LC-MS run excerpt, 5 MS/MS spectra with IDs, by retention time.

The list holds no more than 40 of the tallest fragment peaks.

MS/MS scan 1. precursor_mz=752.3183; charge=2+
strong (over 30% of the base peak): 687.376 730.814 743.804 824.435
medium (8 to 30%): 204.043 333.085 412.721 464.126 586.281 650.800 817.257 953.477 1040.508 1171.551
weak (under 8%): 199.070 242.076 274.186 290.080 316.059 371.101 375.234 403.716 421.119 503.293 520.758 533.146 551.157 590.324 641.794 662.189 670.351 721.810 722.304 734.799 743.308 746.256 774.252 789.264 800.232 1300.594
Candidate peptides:
1. [Carbamyl]-C[Carbamidomethyl]EMSEHPSQTVR | very strong
Chemical formula: C58H94N20O23S2 | Error: -1.4 ppm | Matched intensity: 80% | Source protein: Leucine-rich repeat flightless-interacting protein 1 (LRRFIP1, Q32MZ4) | Species: Homo sapiens
Labelled peaks:
* 274.186 = y2
* 375.234 = y3
* 503.293 = y4
* 590.324 = y5
* 687.376 = y6
* 824.435 = y7
* 412.721 = y7++
* 953.477 = y8
* 1040.508 = y9
* 520.758 = y9++
* 1171.551 = y10
* 586.281 = y10++
* 1300.594 = y11
* 650.800 = y11++
* 204.043 = b1
* 333.085 = b2
* 464.126 = b3
* 551.157 = b4
* 817.257 = b6
* 670.351 = y6-NH3
* 403.716 = y7-H2O++
* 641.794 = y11-H2O++
* 533.146 = b4-H2O
* 662.189 = b5-H2O
* 789.264 = a6
* 743.308 = precursor-H2O++
* 743.804 = precursor-NH3++

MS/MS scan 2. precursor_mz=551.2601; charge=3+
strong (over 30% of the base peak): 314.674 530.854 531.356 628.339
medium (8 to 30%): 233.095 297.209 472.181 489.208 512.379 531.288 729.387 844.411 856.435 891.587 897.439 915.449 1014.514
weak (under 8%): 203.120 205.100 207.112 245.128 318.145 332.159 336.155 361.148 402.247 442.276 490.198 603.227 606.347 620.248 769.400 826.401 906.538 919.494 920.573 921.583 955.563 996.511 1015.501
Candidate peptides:
1. [Carbamyl]-QSFTMVADTPENLR | very strong
Chemical formula: C69H110N20O25S | Error: -5.3 ppm | Matched intensity: 42% | Source protein: LIM and SH3 domain protein 1 (LASP1, Q14847) | Species: Homo sapiens
Labelled peaks:
* 402.247 = y3
* 531.288 = y4
* 628.339 = y5
* 314.674 = y5++
* 729.387 = y6
* 844.411 = y7
* 915.449 = y8
* 1014.514 = y9
* 826.401 = y7-H2O
* 897.439 = y8-H2O
* 996.511 = y9-H2O
* 489.208 = b4-H2O
* 490.198 = b4-NH3
* 620.248 = b5-H2O
* 318.145 = int SFT-H2O
* 336.155 = int SFT

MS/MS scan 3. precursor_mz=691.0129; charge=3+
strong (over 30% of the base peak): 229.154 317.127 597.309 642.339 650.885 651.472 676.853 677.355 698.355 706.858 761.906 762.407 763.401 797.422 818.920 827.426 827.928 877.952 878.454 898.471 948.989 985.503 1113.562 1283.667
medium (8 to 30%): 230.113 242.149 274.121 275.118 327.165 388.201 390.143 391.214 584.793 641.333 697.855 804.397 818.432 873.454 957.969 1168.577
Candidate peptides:
1. [Carbamyl]-LC[Carbamidomethyl]TQLEGLQSTVTGHVER | very strong
Chemical formula: C85H143N27O31S | Error: +0.2 ppm | Matched intensity: 61% | Source protein: Enhancer of mRNA-decapping protein 4 (EDC4, Q6P2E9) | Species: Homo sapiens
Labelled peaks:
* 597.309 = y5
* 698.355 = y6
* 797.422 = y7
* 898.471 = y8
* 985.503 = y9
* 1113.562 = y10
* 1283.667 = y12
* 642.339 = y12++
* 706.858 = y13++
* 763.401 = y14++
* 827.426 = y15++
* 877.952 = y16++
* 957.969 = y17++
* 317.127 = b2
* 697.855 = y13-H2O++
* 818.432 = y15-H2O++
* 818.920 = y15-NH3++
* 230.113 = int TQ
* 242.149 = int QL
* 390.143 = int C[Carbamidomethyl]TQ
* 827.928 = y15++ isotope
* 878.454 = y16++ isotope

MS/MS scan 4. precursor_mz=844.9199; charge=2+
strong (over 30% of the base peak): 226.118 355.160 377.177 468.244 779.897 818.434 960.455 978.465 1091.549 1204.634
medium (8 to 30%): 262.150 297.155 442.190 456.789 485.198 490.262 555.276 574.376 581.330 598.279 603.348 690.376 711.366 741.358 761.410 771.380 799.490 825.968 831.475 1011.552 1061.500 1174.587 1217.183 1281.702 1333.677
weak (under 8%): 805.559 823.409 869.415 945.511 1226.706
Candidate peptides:
1. [Carbamyl]-SPQELLC[Carbamidomethyl]GASLISDR | very strong
Chemical formula: C69H117N21O26S | Error: +3.1 ppm | Matched intensity: 77% | Source protein: Prothrombin (F2, P00734) | Species: Homo sapiens
Labelled peaks:
* 377.177 = y3
* 490.262 = y4
* 603.348 = y5
* 690.376 = y6
* 761.410 = y7
* 818.434 = y8
* 978.465 = y9
* 1091.549 = y10
* 1204.634 = y11
* 1333.677 = y12
* 779.897 = y14++
* 485.198 = b4
* 598.279 = b5
* 711.366 = b6
* 960.455 = y9-H2O
* 771.380 = y14-NH3++
* 226.118 = int PQ
* 355.160 = int PQE
* 468.244 = int PQEL
* 581.330 = int PQELL
* 741.358 = int PQELLC[Carbamidomethyl]

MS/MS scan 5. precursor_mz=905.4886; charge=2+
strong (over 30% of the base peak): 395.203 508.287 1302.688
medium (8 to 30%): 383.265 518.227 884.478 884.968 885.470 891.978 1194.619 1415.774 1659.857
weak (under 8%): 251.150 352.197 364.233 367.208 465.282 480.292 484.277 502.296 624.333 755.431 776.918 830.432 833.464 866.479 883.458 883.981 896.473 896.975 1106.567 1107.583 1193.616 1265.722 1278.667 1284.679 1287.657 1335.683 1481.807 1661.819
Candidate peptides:
1. [Carbamyl]-TLHLPVSTTLSDVLDR | strong
Chemical formula: C78H132N22O27 | Error: -0.3 ppm | Matched intensity: 60% | Source protein: Dual E2 ubiquitin-conjugating enzyme/E3 ubiquitin-protein ligase BIRC6 (BIRC6, Q9NR09) | Species: Homo sapiens
Labelled peaks:
* 502.296 = y4
* 1106.567 = y10
* 1302.688 = y12
* 1415.774 = y13
* 776.918 = y14++
* 833.464 = y15++
* 395.203 = b3
* 508.287 = b4
* 1284.679 = y12-H2O
* 367.208 = a3
* 480.292 = a4
* 896.975 = precursor-NH3++
* 251.150 = int LH
* 364.233 = int LHL

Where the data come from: The sample was prepared from Homo sapiens. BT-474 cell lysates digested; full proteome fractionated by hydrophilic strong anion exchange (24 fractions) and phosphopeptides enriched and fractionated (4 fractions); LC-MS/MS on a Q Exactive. Conditions of this sample: strain: BT-474; material: cultured breast cancer cells; extract: full proteome, hydrophilic strong anion exchange fractionation; fraction: 8. The digestion used trypsin. Precursors were fragmented using HCD.